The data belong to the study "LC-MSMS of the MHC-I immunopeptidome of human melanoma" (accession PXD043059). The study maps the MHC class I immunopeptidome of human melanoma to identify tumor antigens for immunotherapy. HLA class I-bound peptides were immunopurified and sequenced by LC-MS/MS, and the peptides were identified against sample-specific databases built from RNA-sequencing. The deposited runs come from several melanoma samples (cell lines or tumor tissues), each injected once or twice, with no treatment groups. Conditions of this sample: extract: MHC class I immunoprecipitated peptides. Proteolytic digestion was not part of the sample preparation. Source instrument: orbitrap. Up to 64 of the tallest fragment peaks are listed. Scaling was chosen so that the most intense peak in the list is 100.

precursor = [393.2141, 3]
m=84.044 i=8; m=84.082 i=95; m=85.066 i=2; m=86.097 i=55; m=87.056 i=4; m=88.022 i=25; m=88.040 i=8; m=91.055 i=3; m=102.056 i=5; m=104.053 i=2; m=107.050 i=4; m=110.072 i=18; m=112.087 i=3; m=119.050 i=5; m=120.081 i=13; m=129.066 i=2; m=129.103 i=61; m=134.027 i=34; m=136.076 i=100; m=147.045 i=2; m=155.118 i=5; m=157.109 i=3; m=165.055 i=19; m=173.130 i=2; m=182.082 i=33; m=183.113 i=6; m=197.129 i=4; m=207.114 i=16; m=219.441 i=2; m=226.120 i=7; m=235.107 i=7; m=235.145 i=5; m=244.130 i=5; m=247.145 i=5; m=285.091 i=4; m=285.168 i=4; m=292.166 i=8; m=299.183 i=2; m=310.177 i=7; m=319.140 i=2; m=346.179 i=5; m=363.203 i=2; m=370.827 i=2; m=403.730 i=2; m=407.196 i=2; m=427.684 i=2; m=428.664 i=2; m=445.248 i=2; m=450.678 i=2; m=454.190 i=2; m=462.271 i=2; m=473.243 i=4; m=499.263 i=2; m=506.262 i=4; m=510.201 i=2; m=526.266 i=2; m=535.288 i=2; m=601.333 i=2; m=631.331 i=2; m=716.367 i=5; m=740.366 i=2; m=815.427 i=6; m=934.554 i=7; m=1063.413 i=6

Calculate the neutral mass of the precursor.
It is 1176.620 Da, since (m/z − 1.00728) × 3 gives that value.

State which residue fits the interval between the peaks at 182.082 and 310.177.
Spacing 128.095 -> lysine (K), residue mass 128.095.

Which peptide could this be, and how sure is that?
KAYVDKYKY
Certainty: near certain, 99%
Also possible: -

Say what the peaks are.
182.082 (y(1)) | 310.177 (y(2)) | 473.243 (y(3)) | 601.333 (y(4)) | 716.367 (y(5)) | 815.427 (y(6)) | 363.203 (b(3)) | 462.271 (b(4)) | 292.166 (y(2)-H2O) | 183.113 (b(2)-NH3) | 346.179 (b(3)-NH3) | 445.248 (b(4)-NH3) | 407.196 (int. DKY) | 506.262 (int. YVDK) | 535.288 (int. DKYK) | 84.082 (imm K-NH3) | 88.040 (imm D) | 136.076 (imm Y)

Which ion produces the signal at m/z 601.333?
The m/z 601.333 peak is y(4), meaning the last 4 residues (KYKY), charge 1+.